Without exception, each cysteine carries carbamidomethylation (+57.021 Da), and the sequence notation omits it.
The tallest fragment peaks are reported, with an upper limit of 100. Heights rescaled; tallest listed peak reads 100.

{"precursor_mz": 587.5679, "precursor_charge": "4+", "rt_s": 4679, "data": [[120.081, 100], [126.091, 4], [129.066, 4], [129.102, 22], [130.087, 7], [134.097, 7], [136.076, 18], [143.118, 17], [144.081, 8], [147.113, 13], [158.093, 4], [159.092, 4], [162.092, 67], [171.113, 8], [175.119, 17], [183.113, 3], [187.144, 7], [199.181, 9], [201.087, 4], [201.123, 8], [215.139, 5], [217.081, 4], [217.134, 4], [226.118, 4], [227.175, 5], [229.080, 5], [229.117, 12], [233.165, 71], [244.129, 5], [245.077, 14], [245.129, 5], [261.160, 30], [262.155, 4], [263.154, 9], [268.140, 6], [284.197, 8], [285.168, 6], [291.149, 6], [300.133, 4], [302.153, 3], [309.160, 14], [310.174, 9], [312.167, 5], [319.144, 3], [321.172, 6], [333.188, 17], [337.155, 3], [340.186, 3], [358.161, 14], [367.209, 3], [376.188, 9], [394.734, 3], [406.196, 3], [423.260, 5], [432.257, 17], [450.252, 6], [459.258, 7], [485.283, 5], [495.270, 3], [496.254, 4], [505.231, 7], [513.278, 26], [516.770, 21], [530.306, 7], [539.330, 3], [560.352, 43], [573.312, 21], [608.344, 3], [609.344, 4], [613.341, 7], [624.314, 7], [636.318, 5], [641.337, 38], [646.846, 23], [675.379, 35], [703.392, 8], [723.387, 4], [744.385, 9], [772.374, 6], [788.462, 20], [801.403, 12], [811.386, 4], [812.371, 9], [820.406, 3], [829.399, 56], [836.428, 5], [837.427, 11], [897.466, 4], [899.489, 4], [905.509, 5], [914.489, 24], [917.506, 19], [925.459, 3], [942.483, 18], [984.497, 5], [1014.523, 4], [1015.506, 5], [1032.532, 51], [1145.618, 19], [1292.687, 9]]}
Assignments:
y1	175.119
y3	333.188
y4	432.257
y5	560.352
y6	675.379
y7	788.462
y7(2+)	394.734
y8	917.506
y8(2+)	459.258
y9	1032.532
y9(2+)	516.770
y10	1145.618
y10(2+)	573.312
y11	1292.687
y11(2+)	646.846
y12(2+)	703.392
b2	285.168
b4	513.278
b5	641.337
b5(2+)	321.172
b6	772.374
b7	829.399
b8	942.483
y1-NH3	158.093
y8-H2O	899.489
y8-H2O(2+)	450.252
y9-H2O	1014.523
y9-NH3	1015.506
b2-NH3	268.140
b3-NH3	367.209
b4-H2O	495.270
b4-NH3	496.254
b5-NH3	624.314
b5-H2O(2+)	312.167
b7-H2O	811.386
b7-NH3	812.371
b7-H2O(2+)	406.196
b8-NH3	925.459
a4	485.283
a5	613.341
a6	744.385
a7	801.403
a8	914.489
internal GI-CO	143.118
internal GI	171.113
internal II-CO	199.181
internal VE-CO	201.123
internal DE-CO	217.081
internal II	227.175
internal VE	229.117
internal IF-CO	233.165
internal DK	244.129
internal DE	245.077
internal IF	261.160
internal GII	284.197
internal MGI	302.153
internal IDE	358.161
internal FID	376.188
internal FIDE	505.231
immonium F	120.081
Sequences that fit:
#1 QRVEQMGIIFIDEIDKVASR | 0.99
PTMs: none | Precursor error: +2.5 ppm | Precursor neutral mass: 2346.242 Da | Residues whose order the peaks leave open: Q1-R2, V3-E4, A18-S19

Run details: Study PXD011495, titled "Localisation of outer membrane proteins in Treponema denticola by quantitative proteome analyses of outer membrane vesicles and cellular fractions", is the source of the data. Derived from Treponema denticola ATCC 35405. Sample conditions: strain: ATCC 35405. The digest was prepared with trypsin. Acquired on Q Exactive with HCD.